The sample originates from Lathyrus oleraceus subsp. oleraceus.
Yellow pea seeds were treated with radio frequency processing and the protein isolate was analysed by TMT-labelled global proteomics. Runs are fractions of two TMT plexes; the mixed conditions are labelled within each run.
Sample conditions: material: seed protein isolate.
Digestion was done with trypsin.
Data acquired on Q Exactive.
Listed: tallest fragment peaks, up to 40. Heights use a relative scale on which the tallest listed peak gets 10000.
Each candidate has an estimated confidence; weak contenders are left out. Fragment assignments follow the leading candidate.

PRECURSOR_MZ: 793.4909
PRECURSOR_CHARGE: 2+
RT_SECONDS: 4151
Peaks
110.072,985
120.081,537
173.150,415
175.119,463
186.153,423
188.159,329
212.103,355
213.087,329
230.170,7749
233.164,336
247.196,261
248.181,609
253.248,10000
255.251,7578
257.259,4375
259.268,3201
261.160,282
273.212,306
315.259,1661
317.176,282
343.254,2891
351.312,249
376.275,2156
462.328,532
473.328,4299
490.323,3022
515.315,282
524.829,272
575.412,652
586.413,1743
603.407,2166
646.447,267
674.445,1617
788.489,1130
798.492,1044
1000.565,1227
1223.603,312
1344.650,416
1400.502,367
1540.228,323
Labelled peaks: 376.28 y1 +K(+229.16), 473.33 y2 +P, 586.41 y3 +L, 798.49 y5 +PD, 343.25 b1 +(+229.16)-L, 490.32 b2 +F, 603.41 b3 +L, 674.45 b4 +A, 788.49 b5 +N, 1000.57 b7 +PD, 315.26 a1, 462.33 a2, 575.41 a3, 646.45 a4, 120.08 Imm-F, 230.17 tag ion
Possible sequences:
  (+229.16)-LFLANPDLPK(+229.16)	98%
Modified residues: a TMT 6/10/11-plex tag on the N-terminus and a TMT 6/10/11-plex tag on K10
Elemental formula: C70[13C]8H126N14[15N]2O18
Theoretical neutral mass: 1584.9645 Da
Intensity explained: 50%
Order taken from the database: P6-D7